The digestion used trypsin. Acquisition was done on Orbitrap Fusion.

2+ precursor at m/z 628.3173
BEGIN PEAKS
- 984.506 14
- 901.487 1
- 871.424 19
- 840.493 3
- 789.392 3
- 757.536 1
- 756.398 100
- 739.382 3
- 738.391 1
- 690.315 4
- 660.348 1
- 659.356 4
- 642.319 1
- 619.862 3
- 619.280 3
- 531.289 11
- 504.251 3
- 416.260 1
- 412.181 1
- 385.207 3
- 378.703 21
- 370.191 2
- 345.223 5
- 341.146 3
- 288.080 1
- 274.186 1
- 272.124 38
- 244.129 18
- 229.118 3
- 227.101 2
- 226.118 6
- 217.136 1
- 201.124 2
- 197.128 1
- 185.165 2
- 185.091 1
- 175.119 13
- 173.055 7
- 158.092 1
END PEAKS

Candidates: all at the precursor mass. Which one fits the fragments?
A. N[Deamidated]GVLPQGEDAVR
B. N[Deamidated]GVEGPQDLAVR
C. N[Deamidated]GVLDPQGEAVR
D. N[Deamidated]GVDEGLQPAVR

Select C (N[Deamidated]GVLDPQGEAVR).

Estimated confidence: very strong, 98%
Fragment assignments:
  175.119 y1
  274.186 y2
  345.223 y3
  531.289 y5
  756.398 y7
  378.703 y7++
  871.424 y8
  984.506 y9
  173.055 b2
  272.124 b3
  385.207 b4
  158.092 y1-NH3
  642.319 y6-NH3
  738.391 y7-H2O
  370.191 y7-NH3++
  244.129 a3
  201.124 int. LD-CO
  226.118 int. PQ
  229.118 int. LD
  341.146 int. DPQ
  412.181 int. PQGE